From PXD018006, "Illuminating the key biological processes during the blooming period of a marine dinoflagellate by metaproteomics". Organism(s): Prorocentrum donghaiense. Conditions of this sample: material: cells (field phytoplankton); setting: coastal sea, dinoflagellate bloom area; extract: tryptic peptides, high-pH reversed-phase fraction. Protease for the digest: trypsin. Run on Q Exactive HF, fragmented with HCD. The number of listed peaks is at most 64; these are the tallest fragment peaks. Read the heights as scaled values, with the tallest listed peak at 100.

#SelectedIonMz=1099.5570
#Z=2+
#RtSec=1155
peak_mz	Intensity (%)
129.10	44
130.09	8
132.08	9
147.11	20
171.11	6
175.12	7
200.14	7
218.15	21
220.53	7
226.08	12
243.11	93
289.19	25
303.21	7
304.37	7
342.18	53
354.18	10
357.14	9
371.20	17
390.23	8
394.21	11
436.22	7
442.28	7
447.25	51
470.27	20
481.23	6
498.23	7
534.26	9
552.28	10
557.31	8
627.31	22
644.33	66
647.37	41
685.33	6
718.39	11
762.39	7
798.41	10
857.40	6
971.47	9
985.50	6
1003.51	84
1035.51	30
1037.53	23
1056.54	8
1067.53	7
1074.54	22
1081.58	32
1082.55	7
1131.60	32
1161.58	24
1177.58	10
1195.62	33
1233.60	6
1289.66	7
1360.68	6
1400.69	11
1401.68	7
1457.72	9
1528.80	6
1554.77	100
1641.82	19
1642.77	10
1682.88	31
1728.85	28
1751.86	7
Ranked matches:
1) KNQVSSPGPAASAPSGDSIGTAAK (prob. 75%)
Marked peaks:
129.10: y1-H2O
130.09: y1-NH3
147.11: y1
171.11: IG internal
200.14: y2-H2O
218.15: y2
243.11: NQ internal
289.19: y3
342.18: NQV internal
354.18: b3-NH3
371.20: b3
390.23: y4
394.21: PGPAA internal
442.28: a4
447.25: y5
470.27: b4
557.31: b5
627.31: b6-NH3
644.33: b6
647.37: y7
762.39: y8
798.41: b8
985.50: y11-H2O
1003.51: y11
1035.51: y23²⁺
1037.53: b11
1056.54: y12-H2O
1074.54: y12
1161.58: y13
1177.58: b13-H2O
1195.62: b13
1400.69: y16
1457.72: y17
1554.77: y18
1641.82: y19
1728.85: y20
1751.86: b19